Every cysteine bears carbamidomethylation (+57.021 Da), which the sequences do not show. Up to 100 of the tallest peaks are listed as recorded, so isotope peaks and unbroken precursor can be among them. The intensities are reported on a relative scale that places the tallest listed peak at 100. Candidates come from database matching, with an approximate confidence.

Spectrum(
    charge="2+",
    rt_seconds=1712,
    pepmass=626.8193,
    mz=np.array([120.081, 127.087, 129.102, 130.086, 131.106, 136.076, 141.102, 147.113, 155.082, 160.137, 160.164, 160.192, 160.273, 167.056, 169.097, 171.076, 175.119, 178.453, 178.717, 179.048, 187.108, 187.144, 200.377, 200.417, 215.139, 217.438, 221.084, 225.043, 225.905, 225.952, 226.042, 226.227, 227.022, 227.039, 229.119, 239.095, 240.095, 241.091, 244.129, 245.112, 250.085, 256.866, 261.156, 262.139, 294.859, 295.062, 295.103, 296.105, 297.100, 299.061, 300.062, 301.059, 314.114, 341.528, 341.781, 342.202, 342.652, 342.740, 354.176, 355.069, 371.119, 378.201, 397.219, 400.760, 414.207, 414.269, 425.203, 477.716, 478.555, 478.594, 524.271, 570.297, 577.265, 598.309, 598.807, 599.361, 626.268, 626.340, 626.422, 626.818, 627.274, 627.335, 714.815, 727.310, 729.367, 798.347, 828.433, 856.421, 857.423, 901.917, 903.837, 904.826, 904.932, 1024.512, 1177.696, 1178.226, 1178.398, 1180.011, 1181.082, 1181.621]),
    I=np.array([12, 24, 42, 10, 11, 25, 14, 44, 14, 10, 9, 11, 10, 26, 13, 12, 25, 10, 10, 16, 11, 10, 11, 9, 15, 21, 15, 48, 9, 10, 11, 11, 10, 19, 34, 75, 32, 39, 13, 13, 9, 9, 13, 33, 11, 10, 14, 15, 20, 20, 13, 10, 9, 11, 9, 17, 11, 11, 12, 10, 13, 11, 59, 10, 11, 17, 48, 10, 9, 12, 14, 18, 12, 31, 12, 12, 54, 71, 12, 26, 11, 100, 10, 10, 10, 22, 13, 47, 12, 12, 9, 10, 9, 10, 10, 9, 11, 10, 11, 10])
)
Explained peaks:
147.113  y1 +K
262.139  y2 +D
425.203  y3 +Y
524.271  y4 +V
856.421  y7 +GQF
598.309  y9 2+ +PK[GG]
155.082  b2 +GP
397.219  b3 +K[GG]
729.367  b6 +GQF
828.433  b7 +V
129.102  y1-H2O
130.086  y1-NH3
244.129  y2-H2O
245.112  y2-NH3
127.087  a2
626.818  precursor 2+
120.081  F immonium
136.076  Y immonium
598.807  y9 2+ isotope
857.423  y7 isotope
Likeliest peptide: GPK[GG]GQFVYDK 0.99
Mods: a diglycine remnant of ubiquitin on K3; Error: -0.6 ppm; Cleavages seen: 7 of 9; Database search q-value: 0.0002

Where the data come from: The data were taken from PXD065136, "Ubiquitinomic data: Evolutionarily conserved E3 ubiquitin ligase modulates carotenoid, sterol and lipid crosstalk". This sample is of Phaffia rhodozyma origin. Sample details: strain: CBS 6938; genotype: wild type; material: cells; time: 12 h culture; extract: K-ε-GG ubiquitin remnant peptide enrichment. Proteolysis: trypsin. Which instrument and fragmentation? Q Exactive HF-X and HCD.